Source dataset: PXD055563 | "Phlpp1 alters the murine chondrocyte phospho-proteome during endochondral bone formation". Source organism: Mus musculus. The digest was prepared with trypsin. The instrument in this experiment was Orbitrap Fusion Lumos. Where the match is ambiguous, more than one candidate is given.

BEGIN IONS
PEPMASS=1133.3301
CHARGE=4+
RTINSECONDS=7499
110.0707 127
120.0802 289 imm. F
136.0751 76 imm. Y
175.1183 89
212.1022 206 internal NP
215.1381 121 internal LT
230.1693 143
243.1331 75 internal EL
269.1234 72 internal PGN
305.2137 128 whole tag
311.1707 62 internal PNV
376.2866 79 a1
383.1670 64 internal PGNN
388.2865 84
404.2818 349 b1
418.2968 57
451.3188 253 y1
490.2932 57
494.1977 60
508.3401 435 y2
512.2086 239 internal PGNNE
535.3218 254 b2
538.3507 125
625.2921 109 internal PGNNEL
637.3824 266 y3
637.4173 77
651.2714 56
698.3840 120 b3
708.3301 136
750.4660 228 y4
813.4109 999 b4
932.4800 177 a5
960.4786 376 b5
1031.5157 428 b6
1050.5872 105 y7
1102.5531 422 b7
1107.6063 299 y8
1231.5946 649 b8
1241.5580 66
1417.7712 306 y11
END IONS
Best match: [TMTpro]-VMYDFAAEPGNNELTVTEGEIITVTNPNVGGGWLEGK[TMTpro] (confidence 90%)
Precursor error: -0.2 ppm; Matched intensity: 87%; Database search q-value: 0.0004; Source protein: Sorting nexin-9 (Snx9, Q91VH2); Taxon: Mus musculus; Order taken from the database: P9-N26, P27-V29, G31-W33